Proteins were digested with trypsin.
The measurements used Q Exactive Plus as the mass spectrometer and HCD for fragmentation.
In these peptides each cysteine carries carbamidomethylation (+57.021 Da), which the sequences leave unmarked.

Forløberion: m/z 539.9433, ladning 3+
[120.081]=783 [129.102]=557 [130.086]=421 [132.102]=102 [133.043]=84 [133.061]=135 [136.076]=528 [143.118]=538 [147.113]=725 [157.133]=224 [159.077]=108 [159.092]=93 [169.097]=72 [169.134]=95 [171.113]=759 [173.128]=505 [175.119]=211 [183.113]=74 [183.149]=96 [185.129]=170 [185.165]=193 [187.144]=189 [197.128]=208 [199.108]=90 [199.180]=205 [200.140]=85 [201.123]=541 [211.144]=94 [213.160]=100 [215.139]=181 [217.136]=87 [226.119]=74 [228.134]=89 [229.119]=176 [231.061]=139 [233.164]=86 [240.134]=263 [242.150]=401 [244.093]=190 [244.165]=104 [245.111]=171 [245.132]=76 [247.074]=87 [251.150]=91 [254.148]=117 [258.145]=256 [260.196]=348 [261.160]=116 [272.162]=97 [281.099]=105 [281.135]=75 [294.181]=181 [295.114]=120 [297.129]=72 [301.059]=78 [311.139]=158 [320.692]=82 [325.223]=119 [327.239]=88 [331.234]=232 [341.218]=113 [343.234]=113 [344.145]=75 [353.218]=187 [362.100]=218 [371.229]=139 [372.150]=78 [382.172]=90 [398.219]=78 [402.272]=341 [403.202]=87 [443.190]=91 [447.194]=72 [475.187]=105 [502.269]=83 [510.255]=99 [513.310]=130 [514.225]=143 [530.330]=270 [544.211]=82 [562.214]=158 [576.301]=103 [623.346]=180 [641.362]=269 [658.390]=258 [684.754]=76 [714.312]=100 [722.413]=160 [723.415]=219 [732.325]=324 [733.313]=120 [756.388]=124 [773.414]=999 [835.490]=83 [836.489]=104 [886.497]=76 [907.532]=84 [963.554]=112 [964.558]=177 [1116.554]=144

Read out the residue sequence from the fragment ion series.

From precursor m/z 539.9433 and charge 3+, the neutral mass comes to 1616.808 Da.

The y series is read from the C-terminus and starts from water plus a proton (19.018):
y1 147.113: +128.095 = K
y2 260.196: +113.083 = L/I
y3 331.234: +71.038 = A
y4 402.272: +71.038 = A
y5 530.330: +128.058 = Q
y6 658.390: +128.060 = Q
y7 773.414: +115.024 = D
y8 886.497: +113.083 = L/I
y10 1116.554: +230.057 = a mass that would fit D + D
Whole peptide (MH+) minus the last y ion: 501.26 = a gap, not read here

With a proton (1.007) as the starting point, the b ladder from the N-terminus reads:
b2 171.113: +170.106 = a gap (could be A + V, or G + L/I, in either order)
b3 258.145: +87.032 = S
b4 371.229: +113.084 = L/I
b5 502.269: +131.040 = M
b7 732.325: +230.056 = a mass that would fit D + D

These steps get as far as [170.106 Da]SLM[230.056 Da]LDQQAALK, leaving the gaps open. Mass does not tell L from I, so L stands for either.

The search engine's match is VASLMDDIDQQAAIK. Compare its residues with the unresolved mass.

The gap of 170.106 is VA, calculated 170.106.
The gap of 230.056 is DD, calculated 230.054.
Whole peptide: calculated 1616.808 Da, measured 1616.808.

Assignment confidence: 0.99
Peak labels:
mz,ion
129.102,y1-H2O
130.086,y1-NH3
143.118,a2
147.113,y1
171.113,b2
240.134,b3-H2O
254.148,int. ASL-H2O
258.145,b3
260.196,y2
272.162,int. ASL
331.234,y3
343.234,a4
344.145,int. DDI
353.218,b4-H2O
362.100,int. MDD
371.229,b4
372.150,int. DQQ
402.272,y4
403.202,int. ASLM
443.190,int. DQQA
447.194,int. SLMD
475.187,int. LMDD
502.269,b5
530.330,y5
641.362,y6-NH3
658.390,y6
714.312,b7-H2O
732.325,b7
756.388,y7-NH3
773.414,y7
886.497,y8
1116.554,y10
Another precursor seems to contribute: LGALVLTDFK (2+, m/z 538.82): b3 242.150, y2 294.181, y4 510.255, y6 722.413, y7 835.490, y9 963.554